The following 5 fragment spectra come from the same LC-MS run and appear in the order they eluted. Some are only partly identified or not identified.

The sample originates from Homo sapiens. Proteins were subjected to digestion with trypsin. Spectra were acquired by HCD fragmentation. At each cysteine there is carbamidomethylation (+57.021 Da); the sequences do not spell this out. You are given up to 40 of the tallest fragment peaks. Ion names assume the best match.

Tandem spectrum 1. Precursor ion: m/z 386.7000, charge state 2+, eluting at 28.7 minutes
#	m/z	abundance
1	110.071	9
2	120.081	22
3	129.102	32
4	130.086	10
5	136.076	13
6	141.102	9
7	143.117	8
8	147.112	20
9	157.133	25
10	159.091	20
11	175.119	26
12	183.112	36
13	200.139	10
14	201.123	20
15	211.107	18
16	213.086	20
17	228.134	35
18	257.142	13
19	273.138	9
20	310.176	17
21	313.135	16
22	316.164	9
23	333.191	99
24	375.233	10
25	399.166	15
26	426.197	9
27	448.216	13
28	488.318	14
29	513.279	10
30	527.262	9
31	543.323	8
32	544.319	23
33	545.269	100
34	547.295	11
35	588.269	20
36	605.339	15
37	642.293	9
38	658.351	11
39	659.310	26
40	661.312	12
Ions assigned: 129.10 y1-H2O; 130.09 y1-NH3; 147.11 y1; 159.09 W immonium; 200.14 a2; 211.11 b2-NH3; 213.09 int(PD); 228.13 b2; 273.14 y4(2+); 316.16 y2-NH3; 333.19 y2; 399.17 int(PDW); 448.22 y3; 527.26 y4-H2O; 545.27 y4; 642.29 y5-NH3; 659.31 y5
Peptide matches: {"INPDWK": "tentative, 45%", "LNPDWK": "tentative, 45%"}
I/L variants: identical fragment masses.
Neutral mass: 771.385 Da

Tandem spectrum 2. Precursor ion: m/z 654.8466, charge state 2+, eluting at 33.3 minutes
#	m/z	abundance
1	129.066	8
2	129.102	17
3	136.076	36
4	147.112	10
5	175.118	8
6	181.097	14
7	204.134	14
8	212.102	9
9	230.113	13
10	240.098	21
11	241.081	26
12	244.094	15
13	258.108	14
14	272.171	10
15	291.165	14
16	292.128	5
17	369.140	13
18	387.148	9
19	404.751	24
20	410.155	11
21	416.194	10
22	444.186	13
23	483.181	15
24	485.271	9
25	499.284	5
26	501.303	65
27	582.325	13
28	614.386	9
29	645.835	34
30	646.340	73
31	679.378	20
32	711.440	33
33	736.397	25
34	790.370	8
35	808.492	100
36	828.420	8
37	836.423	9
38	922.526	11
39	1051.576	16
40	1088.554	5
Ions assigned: 129.10 y1-H2O; 147.11 y1; 212.10 int(NP); 230.11 a2; 240.10 b2-H2O; 241.08 b2-NH3; 244.09 int(EN); 258.11 b2; 291.17 y3; 369.14 b3-H2O; 387.15 b3; 404.75 y8(2+); 483.18 b4-H2O; 501.30 y5; 614.39 y6; 645.84 parent-H2O(2+); 711.44 y7; 790.37 b7-H2O; 808.49 y8; 922.53 y9; 1051.58 y10
Peptide matches: {"Q[Deamidated]QENPPLPLGSK": "tentative, 45%", "QQ[Deamidated]ENPPLPLGSK": "tentative, 45%"}
The fragments leave the site open.
Neutral mass: 1307.679 Da

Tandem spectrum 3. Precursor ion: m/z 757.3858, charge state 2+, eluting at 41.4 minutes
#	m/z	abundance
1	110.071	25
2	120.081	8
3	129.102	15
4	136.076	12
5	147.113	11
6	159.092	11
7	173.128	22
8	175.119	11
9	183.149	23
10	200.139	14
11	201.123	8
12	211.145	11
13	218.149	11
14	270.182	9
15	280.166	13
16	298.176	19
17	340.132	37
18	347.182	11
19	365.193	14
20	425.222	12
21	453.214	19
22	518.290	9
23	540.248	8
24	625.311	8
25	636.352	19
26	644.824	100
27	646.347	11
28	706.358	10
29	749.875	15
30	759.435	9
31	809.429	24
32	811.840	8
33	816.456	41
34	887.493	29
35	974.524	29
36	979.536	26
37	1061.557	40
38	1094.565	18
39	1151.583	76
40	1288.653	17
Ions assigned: 129.10 y1-H2O; 147.11 y1; 200.14 y2-H2O; 201.12 y2-NH3; 218.15 y2; 280.17 int(PLS-H2O); 298.18 int(PLS); 340.13 b3; 425.22 a4; 453.21 b4; 518.29 y5; 540.25 b5; 636.35 y13(2+); 646.35 y6; 759.44 y7; 816.46 y8; 887.49 y9; 974.52 y10; 1061.56 y11
Peptide matches: {"[Gln->pyro-Glu]-QMPLSSAGLQNSVAK": "confident, 99%"}
Explained intensity: 43%
Neutral mass: 1512.757 Da
Order taken from the database: Q1-M2, N11-V13

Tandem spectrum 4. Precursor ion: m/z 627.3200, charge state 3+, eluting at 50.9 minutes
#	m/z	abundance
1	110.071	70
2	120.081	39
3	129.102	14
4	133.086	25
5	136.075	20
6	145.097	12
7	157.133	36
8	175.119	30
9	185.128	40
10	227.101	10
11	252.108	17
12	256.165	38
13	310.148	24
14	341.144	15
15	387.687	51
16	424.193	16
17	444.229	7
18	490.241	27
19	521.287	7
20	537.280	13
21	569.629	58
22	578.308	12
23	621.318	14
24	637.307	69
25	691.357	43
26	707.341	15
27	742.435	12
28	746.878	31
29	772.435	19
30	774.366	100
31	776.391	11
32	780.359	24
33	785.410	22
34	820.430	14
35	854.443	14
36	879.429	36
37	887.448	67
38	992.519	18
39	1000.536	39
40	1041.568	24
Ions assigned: 110.07 H immonium; 120.08 F immonium; 145.10 a2; 175.12 y1; 252.11 int(HN); 310.15 b3; 387.69 y5(2+); 424.19 b4; 444.23 y6(2+); 490.24 y3; 537.28 b5; 569.63 y13(3+); 621.32 parent-NH3(3+); 637.31 y4; 774.37 y5; 780.36 b7; 785.41 y12(2+); 879.43 b8; 887.45 y6; 992.52 b9; 1000.54 y7
Peptide matches: {"TAHNLENVLIHFWER picked at isotope +1": "fairly confident, 90%"}
Explained intensity: 65%
Neutral mass: 1878.938 Da (M+1 peak)
Order taken from the database: T1-A2, E6-N7, W13-E14

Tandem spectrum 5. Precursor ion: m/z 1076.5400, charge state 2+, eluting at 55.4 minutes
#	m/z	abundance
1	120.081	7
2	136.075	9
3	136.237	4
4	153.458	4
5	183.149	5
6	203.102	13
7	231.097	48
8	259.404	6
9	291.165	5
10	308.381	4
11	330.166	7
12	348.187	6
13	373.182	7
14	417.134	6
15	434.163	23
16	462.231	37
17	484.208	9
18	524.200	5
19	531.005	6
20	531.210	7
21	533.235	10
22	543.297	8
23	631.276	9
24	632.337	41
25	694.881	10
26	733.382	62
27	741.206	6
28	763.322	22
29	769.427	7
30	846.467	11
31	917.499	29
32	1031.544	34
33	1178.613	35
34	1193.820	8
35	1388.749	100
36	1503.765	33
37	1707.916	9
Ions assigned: 120.08 F immonium; 203.10 a2; 231.10 b2; 291.17 y3; 330.17 b3; 348.19 y4; 434.16 int(NGFD); 462.23 y5; 484.21 b5-NH3; 631.28 b6-NH3; 632.34 y7; 694.88 y14(2+); 733.38 y8; 763.32 b7; 846.47 y9; 917.50 y10; 1031.54 y11; 1178.61 y12; 1388.75 y14; 1503.77 y15
Peptide matches: {"TEVNGFDPLFNAITGLNGSGK picked at isotope +1": "fairly confident, 90%"}
Explained intensity: 83%
Neutral mass: 2151.065 Da (M+1 peak)
Order taken from the database: T1-E2, N4-F6, P8-L9, G15-L16, S19-K21